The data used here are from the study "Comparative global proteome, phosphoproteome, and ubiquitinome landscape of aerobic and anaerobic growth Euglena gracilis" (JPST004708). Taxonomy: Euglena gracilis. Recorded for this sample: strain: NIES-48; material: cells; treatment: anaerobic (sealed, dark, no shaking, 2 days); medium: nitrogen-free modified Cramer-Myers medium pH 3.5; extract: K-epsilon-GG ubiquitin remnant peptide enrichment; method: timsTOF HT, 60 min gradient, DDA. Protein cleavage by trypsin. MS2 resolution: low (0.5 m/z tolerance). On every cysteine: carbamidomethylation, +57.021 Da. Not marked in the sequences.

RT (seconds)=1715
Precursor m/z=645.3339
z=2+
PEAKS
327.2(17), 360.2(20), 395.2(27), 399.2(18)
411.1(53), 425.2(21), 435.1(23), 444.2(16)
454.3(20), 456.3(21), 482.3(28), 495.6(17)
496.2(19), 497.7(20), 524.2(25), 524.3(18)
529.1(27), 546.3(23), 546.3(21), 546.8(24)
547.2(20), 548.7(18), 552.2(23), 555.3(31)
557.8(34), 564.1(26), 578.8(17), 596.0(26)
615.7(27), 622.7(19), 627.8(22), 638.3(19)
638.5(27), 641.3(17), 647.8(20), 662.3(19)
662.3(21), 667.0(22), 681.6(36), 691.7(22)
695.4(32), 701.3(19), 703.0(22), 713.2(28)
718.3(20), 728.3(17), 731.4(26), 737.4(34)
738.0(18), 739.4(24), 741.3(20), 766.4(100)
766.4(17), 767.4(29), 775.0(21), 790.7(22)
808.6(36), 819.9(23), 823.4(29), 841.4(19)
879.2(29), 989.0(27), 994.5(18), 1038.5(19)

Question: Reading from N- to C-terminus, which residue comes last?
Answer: Arginine, R.

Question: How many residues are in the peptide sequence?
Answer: Its length is 13 residues.

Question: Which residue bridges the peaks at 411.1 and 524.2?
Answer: The gap amounts to 113.1; the matching residue is leucine or isoleucine (L/I) at residue mass 113.1.

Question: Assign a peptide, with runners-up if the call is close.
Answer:
  [Gln->pyro-Glu]-QSPDIAGGVHIGR | firm

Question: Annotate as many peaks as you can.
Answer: 327.2 (y3-H2O); 411.1 (b4); 482.3 (y4); 496.2 (a5); 497.7 (y10++); 524.2 (b5); 546.3 (y11++); 638.3 (y6); 695.4 (y7); 766.4 (y8); 994.5 (y10)

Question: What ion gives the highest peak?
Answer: m/z 766.4 = y8; the last 8 residues (AGGVHIGR), charge 1+.